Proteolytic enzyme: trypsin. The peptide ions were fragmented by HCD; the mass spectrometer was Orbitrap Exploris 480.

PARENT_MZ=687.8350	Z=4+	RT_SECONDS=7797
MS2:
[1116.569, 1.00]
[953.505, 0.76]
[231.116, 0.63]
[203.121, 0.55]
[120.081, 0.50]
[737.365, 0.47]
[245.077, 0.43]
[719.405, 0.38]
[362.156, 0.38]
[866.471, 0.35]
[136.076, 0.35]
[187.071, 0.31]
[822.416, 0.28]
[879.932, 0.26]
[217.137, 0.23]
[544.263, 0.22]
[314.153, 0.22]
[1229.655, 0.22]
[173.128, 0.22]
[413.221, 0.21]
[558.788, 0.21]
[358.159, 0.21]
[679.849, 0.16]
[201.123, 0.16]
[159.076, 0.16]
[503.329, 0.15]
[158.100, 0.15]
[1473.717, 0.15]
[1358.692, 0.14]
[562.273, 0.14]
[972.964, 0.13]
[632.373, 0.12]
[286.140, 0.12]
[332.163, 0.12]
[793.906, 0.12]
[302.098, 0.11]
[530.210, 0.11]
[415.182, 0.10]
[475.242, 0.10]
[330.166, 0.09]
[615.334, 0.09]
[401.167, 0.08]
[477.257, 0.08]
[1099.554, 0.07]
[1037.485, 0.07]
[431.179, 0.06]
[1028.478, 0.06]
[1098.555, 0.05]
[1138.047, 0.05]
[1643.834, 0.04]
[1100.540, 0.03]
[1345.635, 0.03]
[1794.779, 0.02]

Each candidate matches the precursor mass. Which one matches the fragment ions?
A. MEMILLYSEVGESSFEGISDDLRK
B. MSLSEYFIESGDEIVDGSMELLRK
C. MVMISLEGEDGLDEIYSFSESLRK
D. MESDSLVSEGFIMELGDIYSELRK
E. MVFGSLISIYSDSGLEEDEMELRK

C = MVMISLEGEDGLDEIYSFSESLRK.

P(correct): 0.99
Fragment assignments: 120.08 = immonium F, 136.08 = immonium Y, 159.08 = internal EG-28, 173.13 = internal IS-28, 187.07 = internal EG, 201.12 = internal IS, 203.12 = a2, 231.12 = b2, 245.08 = internal ED, 286.14 = internal DGL, 302.10 = internal GED, 314.15 = internal MIS-18, 330.17 = internal SLE, 332.16 = internal MIS, 358.16 = internal LDE, 362.16 = b3, 401.17 = internal DGLD, 415.18 = internal EDGL, 475.24 = b4, 477.26 = y8(2+), 503.33 = y4, 544.26 = b5-18, 558.79 = y9(2+), 562.27 = b5, 615.33 = y10(2+), 632.37 = y5, 679.85 = y11(2+), 719.41 = y6, 737.37 = y12(2+), 793.91 = y13(2+), 822.42 = y14(2+), 866.47 = y7, 879.93 = y15(2+), 953.51 = y8, 972.96 = y17(2+), 1028.48 = y18-18(2+), 1037.49 = y18(2+), 1098.56 = y9-18, 1099.55 = y9-18+i, 1116.57 = y9, 1229.66 = y10, 1358.69 = y11, 1473.72 = y12, 1643.83 = y14